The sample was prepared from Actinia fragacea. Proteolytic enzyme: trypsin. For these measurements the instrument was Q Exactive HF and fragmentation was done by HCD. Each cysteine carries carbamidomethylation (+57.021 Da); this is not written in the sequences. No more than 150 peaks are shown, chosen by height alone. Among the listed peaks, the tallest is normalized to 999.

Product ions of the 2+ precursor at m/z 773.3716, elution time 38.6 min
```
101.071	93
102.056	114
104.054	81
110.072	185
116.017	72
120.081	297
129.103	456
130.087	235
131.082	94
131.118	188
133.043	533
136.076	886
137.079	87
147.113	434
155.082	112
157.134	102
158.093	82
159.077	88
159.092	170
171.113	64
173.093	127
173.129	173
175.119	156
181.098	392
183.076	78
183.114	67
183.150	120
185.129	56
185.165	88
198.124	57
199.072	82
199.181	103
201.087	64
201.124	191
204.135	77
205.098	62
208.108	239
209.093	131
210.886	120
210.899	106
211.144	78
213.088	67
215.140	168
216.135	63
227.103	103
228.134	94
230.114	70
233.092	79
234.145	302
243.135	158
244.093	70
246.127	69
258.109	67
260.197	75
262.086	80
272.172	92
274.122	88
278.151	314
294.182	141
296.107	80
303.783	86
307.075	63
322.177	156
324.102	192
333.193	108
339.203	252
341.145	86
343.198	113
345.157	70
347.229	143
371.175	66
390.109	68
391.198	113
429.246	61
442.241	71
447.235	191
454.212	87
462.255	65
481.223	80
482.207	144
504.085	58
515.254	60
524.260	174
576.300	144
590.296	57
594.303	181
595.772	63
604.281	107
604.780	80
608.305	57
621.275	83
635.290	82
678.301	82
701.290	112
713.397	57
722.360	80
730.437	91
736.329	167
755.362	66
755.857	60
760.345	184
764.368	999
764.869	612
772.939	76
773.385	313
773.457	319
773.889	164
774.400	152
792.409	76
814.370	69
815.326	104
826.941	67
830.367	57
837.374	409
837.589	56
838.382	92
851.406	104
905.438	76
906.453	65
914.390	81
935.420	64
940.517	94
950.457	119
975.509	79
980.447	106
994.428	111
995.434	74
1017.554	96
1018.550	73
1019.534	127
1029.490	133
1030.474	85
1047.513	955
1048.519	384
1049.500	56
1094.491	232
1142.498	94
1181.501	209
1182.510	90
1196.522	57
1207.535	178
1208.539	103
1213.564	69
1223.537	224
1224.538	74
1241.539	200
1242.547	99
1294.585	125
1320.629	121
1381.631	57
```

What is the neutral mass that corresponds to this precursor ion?
1544.729 Da, where the mass equals 2 times (m/z − 1.00728).

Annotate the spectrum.
101.071  a1
129.103  y1-H2O
130.087  y1-NH3
133.043  immonium C(cam)
147.113  y1
198.124  a2
208.108  b2-H2O
209.093  b2-NH3
216.135  y2-H2O
234.145  y2
322.177  b3-NH3
339.203  b3
347.229  y3
371.175  PIC internal
390.109  CND internal
462.255  y4
481.223  b4-H2O
482.207  b4-NH3
515.254  y9-H2O++
524.260  y9++
576.300  y5
604.281  y10++
604.780  y10++ isotope
701.290  PLTCND internal
736.329  y6
764.368  prec-H2O++
764.869  prec-H2O++ isotope
792.409  b7-H2O
837.374  y7
838.382  y7 isotope
950.457  y8
1047.513  y9
1048.519  y9 isotope
1181.501  b10-H2O
1182.510  b10-H2O isotope
1207.535  y10
1208.539  y10 isotope
1294.585  b11-H2O
1320.629  y11
1381.631  b12-H2O

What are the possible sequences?
QPICPLTCNDLSK (firm)

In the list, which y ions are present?
y1, y2, y3, y4, y5, y6, y7, y8, y9, y10 and y11.